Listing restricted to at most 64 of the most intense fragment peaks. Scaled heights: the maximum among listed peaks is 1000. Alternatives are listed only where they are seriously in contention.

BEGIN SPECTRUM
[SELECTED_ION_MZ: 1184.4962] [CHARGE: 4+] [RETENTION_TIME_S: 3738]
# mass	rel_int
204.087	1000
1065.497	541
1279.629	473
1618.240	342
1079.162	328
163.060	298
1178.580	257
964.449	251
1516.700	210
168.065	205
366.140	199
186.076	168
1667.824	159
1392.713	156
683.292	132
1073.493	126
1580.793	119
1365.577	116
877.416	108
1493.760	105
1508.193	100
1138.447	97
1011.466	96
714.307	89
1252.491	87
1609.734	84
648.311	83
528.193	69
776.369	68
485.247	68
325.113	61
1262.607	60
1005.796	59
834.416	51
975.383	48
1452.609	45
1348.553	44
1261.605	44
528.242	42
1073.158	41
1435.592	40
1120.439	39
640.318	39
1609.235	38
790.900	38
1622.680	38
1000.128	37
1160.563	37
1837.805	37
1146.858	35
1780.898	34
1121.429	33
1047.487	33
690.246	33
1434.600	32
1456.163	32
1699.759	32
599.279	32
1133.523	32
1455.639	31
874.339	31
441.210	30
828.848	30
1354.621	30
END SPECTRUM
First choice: TPQNSADC(cam)TYN(HexNAc2Hex8)LSSTLTLTSTQYNSHK
Estimated confidence: 90%
Could also be: n/a
Modified residues: carbamidomethylation on C8 and an N-glycan of composition HexNAc2Hex8 on N11
Molecular formula: C190H304N38O99S
Error: -1.8 ppm
Share of listed intensity explained: 83%
Backbone bonds with an ion: 20 of 26
Observed mass: 4733.956 Da
Residues whose order the peaks leave open: T1-N4, N24-K27
Peak labels:
485.25  y4+
648.31  y5+
776.37  y6+
877.42  y7+
964.45  y8+
1065.50  y9+
1178.58  y10+
1279.63  y11+
640.32  y11++
1392.71  y12+
1493.76  y13+
1580.79  y14+
790.90  y14++
1667.82  y15+
834.42  y15++
1780.90  y16+
441.21  b4+
528.24  b5+
599.28  b6+
714.31  b7+
874.34  b8+
975.38  b9+
1138.45  b10+
1252.49  b11+
1365.58  b12+
1452.61  b13+
1047.49  y9-H2O+
1160.56  y10-H2O+
1262.61  y11-NH3+
1120.44  b10-H2O+
1121.43  b10-NH3+
1348.55  b12-NH3+
1434.60  b13-H2O+
1435.59  b13-NH3+
1622.68  b15-H2O+
1837.81  b17-NH3+
168.07  HexNAc-2H2O
186.08  HexNAc-H2O
204.09  HexNAc
366.14  HexHexNAc
528.19  Hex2HexNAc
1011.47  Y0+++
1079.16  Y1+++
1146.86  Y2+++
1516.70  Y0++
1618.24  Y1++

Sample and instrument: The specimen is from Homo sapiens. Sample details: strain: HEK-293T; material: cells; genotype: transient overexpression of murine AIB1 exon 5 skipped isoform (AIB1∆5); time: 24 h after transfection; treatment: pull-down with anti-AIB1 antibody; extract: AIB1 immunoprecipitate. The peptides result from digestion with trypsin. MS/MS on Orbitrap Fusion Lumos, fragmentation by HCD.